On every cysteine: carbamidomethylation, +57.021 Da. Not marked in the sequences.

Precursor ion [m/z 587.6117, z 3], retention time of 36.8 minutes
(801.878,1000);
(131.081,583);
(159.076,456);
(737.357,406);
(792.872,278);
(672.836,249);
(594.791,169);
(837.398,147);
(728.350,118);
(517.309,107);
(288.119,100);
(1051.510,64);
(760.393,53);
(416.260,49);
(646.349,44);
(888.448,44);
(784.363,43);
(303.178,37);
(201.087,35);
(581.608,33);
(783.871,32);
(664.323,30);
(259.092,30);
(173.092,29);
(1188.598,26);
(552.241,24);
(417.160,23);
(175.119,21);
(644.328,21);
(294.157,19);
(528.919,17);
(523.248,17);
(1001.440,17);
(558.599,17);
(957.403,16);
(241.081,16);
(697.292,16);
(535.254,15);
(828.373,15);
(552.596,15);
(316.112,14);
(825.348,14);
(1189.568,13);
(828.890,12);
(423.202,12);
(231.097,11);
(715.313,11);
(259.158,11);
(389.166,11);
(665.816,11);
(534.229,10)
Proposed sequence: SAEEGVHYQNETIQR (confident)
Mods: none | Monoisotopic mass: 1759.8125 Da | Intensity explained: 93% | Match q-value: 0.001 | Species: Schizosaccharomyces pombe | Neutral mass: 1759.813 Da
Ions assigned:
801.878,y13^2
131.081,a2
159.076,b2
737.357,y12^2
792.872,y13-H2O^2
672.836,y11^2
594.791,y9^2
837.398,y14^2
728.350,y12-H2O^2
517.309,y4
288.119,b3
1051.510,y8
760.393,y6
416.260,y3
646.349,y5
888.448,y7
303.178,y2
201.087,int(AE)
581.608,p-H2O^3
664.323,y11-NH3^2
259.092,int(EE)
173.092,int(AE-CO)
417.160,b4
175.119,y1
644.328,y10^2
294.157,int(GVH)
1001.440,b9
558.599,y14^3
241.081,int(EE-H2O)
316.112,int(EEG)
828.890,y14-NH3^2
231.097,int(ET)
259.158,y4^2
389.166,a4

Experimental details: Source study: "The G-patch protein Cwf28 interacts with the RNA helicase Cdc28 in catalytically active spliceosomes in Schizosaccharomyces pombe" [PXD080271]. The sample comes from Schizosaccharomyces pombe. The sample: strain: h- cwf28-TAP::KanMX4; genotype: Cwf28 C-terminally TAP-tagged; material: tandem affinity purification eluate from cells; treatment: bait: Cwf28-TAP; medium: YE + 5S, 32 °C; extract: tandem affinity purification, tryptic digest. The digest was prepared with trypsin. MS2 spectra: HCD, acquired on LTQ Orbitrap Elite.